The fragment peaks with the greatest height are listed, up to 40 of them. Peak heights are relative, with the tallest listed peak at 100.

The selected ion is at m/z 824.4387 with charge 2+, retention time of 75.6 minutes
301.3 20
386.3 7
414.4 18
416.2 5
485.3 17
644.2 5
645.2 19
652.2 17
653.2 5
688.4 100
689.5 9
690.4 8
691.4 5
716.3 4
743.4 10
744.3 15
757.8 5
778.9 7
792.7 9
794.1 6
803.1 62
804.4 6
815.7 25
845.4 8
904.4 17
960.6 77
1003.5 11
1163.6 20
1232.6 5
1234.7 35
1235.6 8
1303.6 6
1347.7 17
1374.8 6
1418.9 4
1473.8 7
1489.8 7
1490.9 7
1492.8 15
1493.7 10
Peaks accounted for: {"y4": 416.2, "y7 +TGN": 688.4, "y8 +D": 803.1, "y9 +T": 904.4, "y10 +V": 1003.5, "y11 +C[Carbamidomethyl]": 1163.6, "y12 +A": 1234.7, "y13 +I": 1347.7, "b1 +[TMT6plex]-A": 301.3, "b2 +I": 414.4, "b3 +A": 485.3, "b4 +C[Carbamidomethyl]": 645.2, "b5 +V": 744.3, "b6 +T": 845.4, "b7 +D": 960.6, "b10 +TGN": 1232.6, "b11 +A": 1303.6, "b12 +A": 1374.8, "b13 +V": 1473.8, "a2": 386.3, "a5": 716.3, "prec-18^2": 815.7, "y7 M+1": 689.5, "y12 M+1": 1235.6}
Likeliest peptide: [TMT6plex]-AIAC[Carbamidomethyl]VTDTGNAAVR
Est. probability: 99%
Mods: a TMT 6/10/11-plex tag on the N-terminus and carbamidomethylation on C4; Chemical formula: C65[13C]4H119N20[15N]O23S; Calculated monoisotopic mass: 1646.8613 Da; Explained intensity: 80%; Backbone bonds with an ion: 11 of 13; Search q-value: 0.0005; Cleavage: one end was not made by the enzyme

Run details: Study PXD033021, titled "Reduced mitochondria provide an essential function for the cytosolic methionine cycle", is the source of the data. Taxon: Paratrimastix pyriformis. Conditions of this sample: material: cells; tmt channels: differential centrifugation subcellular fractions (LOPIT). Digestion was done with trypsin. Instrument = Orbitrap Fusion; fragmentation = CID. Low-resolution MS/MS; allow 0.5 m/z on fragment masses.